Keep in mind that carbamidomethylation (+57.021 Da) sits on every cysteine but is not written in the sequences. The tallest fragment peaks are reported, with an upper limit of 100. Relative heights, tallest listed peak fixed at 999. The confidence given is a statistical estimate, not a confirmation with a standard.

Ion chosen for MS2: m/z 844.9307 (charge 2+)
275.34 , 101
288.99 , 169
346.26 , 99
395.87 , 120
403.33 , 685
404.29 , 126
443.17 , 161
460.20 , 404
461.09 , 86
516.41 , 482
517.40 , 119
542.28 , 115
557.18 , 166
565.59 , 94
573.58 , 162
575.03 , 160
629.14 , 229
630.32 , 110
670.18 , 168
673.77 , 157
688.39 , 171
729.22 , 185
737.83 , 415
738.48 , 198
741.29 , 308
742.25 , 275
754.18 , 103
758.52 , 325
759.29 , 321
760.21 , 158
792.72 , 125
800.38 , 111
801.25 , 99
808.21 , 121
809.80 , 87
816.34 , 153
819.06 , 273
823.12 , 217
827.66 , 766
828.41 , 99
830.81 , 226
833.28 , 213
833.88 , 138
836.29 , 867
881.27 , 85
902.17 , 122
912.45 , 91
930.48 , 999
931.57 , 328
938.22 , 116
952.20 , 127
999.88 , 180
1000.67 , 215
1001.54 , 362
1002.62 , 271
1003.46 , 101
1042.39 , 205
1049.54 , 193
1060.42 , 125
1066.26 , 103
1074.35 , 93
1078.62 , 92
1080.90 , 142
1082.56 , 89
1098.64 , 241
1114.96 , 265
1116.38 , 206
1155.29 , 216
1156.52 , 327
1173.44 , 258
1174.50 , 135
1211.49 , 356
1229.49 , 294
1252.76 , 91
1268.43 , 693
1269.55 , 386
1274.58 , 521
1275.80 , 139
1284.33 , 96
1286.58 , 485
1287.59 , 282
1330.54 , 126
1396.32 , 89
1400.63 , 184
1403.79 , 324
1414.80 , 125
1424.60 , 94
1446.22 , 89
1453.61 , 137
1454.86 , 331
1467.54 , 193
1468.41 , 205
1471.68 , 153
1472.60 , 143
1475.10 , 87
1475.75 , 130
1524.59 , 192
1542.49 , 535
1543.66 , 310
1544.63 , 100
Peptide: TIAECLADELINAAKG (confidence 0.99)
Mods: only the fixed ones
Monoisotopic mass: 1687.8451 Da
Precursor mass error: +1.0 ppm
Protein: Small ribosomal subunit protein uS7 (RPS5, P46782)
Taxon: Homo sapiens
Order not shown by the fragments: T1-I2, C5-L6, D8-I11, A13-G16
Fragment annotation:
930.48,y9
836.29,prec-H2O++
1274.58,y12
737.83,y14++
460.20,y5
1001.54,y10
931.57,y9 iso1
1403.79,y13
741.29,b7-H2O
1229.49,b11
1002.62,y10 iso1
688.39,b6
670.18,b6-H2O
557.18,b5-H2O
443.17,y5-NH3
346.26,y4
912.45,y9-H2O
461.09,y5 iso1

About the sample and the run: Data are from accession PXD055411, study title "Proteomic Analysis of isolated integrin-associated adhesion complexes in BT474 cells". organism=Homo sapiens. Experimental condition: strain: BT474; material: isolated integrin-associated adhesion complexes. Measurements were performed with LTQ FT as the instrument. Fragment m/z values are accurate only to about 0.5.